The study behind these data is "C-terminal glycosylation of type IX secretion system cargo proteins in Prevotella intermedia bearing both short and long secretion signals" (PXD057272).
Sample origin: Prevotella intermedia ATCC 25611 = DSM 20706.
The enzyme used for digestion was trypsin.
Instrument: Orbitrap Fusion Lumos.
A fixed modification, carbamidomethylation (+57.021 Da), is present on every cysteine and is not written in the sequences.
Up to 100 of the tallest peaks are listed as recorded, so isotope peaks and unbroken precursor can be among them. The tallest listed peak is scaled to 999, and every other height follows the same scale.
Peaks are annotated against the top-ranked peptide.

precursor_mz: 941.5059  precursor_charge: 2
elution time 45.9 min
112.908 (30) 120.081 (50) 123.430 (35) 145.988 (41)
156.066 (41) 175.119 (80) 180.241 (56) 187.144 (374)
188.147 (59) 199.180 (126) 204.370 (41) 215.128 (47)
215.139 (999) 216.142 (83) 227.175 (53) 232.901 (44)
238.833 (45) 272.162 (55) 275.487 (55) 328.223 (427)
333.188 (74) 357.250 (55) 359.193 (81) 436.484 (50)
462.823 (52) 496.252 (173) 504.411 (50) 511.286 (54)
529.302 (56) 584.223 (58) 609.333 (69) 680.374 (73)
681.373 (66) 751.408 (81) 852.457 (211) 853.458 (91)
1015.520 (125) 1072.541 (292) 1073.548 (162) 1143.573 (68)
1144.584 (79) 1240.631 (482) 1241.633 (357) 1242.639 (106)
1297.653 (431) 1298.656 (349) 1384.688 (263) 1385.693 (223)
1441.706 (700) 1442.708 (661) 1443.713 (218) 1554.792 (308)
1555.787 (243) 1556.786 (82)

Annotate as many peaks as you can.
[(175.119, "y1 +R"), (333.188, "y3 +AS"), (496.252, "y4 +Y"), (609.333, "y5 +I"), (680.374, "y6 +A"), (751.408, "y7 +A"), (852.457, "y8 +T"), (1015.520, "y9 +Y"), (1072.541, "y10 +G"), (1143.573, "y11 +A"), (1240.631, "y12 +P"), (1297.653, "y13 +G"), (1384.688, "y14 +S"), (1441.706, "y15 +G"), (1554.792, "y16 +I"), (215.139, "b2 +TL"), (328.223, "b3 +I"), (187.144, "a2"), (199.180, "int. LI-CO"), (227.175, "int. LI"), (188.147, "a2 iso1"), (216.142, "b2 iso1"), (853.458, "y8 iso1"), (1073.548, "y10 iso1"), (1144.584, "y11 iso1"), (1241.633, "y12 iso1"), (1242.639, "y12 iso2"), (1298.656, "y13 iso1"), (1385.693, "y14 iso1"), (1442.708, "y15 iso1"), (1443.713, "y15 iso2"), (1555.787, "y16 iso1"), (1556.786, "y16 iso2")]

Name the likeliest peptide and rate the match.
#1 TLIIGSGPAGYTAAIYASR, 99%

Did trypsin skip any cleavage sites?
It has none.

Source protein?
Thioredoxin reductase (trxB, A0A0T7AQ09), residues 6 to 24; it is shared, with other genes numbering 1.